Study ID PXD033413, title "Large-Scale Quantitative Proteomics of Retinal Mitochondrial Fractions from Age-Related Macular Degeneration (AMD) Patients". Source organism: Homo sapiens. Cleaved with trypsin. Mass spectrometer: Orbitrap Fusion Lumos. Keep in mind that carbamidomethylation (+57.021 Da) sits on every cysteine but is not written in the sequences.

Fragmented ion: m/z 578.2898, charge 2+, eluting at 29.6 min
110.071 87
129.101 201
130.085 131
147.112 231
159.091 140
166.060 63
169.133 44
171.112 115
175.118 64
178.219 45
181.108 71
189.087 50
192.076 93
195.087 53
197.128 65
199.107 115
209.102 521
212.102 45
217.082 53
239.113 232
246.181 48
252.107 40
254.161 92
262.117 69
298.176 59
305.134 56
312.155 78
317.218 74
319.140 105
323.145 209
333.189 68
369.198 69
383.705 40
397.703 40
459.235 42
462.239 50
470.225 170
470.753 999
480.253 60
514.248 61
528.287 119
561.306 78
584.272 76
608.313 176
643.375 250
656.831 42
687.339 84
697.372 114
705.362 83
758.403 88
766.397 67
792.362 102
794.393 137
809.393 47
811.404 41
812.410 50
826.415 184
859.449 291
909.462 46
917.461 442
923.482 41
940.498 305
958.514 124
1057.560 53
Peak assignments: y1+ +R 175.118, y3+ +GH 369.198, y6+ +NTI 697.372, y7+ +E 826.415, b2+ +DT 217.082, y7-NH3+ 809.393, b3-H2O+ 312.155, a2+ 189.087, imm H 110.071
Assignment: DTLENTIGHR (very likely)
Mods: none
Bonds covered: 5 of 9
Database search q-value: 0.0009
Measured neutral mass: 1154.565 Da
Residues whose order the peaks leave open: D1-T2, N5-I7, G8-H9